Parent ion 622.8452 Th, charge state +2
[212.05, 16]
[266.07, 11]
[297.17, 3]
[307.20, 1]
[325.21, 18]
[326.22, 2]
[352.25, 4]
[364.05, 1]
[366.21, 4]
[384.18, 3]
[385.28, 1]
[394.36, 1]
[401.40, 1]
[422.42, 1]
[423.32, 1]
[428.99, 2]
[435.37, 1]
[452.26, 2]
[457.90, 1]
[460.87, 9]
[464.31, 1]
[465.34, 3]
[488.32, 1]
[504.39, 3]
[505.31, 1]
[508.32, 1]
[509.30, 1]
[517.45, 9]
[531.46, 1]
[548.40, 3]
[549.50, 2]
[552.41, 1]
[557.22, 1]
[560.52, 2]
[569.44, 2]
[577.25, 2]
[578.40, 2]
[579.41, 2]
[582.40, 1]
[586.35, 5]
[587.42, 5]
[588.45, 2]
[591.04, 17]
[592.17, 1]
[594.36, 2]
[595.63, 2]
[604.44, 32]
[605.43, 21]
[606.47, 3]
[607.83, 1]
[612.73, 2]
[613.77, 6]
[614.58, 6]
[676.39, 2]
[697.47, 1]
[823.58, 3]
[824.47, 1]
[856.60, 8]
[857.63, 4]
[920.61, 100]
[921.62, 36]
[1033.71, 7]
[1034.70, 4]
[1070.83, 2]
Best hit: PNIPFQM[Oxidation]LLR - 99%
PTMs: oxidation on M7; Theoretical neutral mass: 1243.6747 Da; Precursor mass error: +0.9 ppm; Protein match: Pyruvate carboxylase, mitochondrial (PC, P11498); Taxon: Homo sapiens; Order not fixed by the main ion series: P1-N2, M7-L9
Peak assignments: 212.05 (b2), 297.17 (a3), 325.21 (b3), 460.87 (y7^2), 517.45 (y8^2), 548.40 (y4), 569.44 (b5), 676.39 (y5), 823.58 (y6), 824.47 (y6 isotope), 920.61 (y7), 921.62 (y7 isotope), 1033.71 (y8), 1034.70 (y8 isotope), 1070.83 (b9)

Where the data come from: Sample: Homo sapiens. Sample conditions: strain: HEK293T; material: cells; treatment: bait: MALAT1-targeting guide RNA; method: CARPID proximity labelling, LC-MS/MS. Peptides were generated by digestion with trypsin. Fragment masses are of low resolution, good to about 0.5 m/z.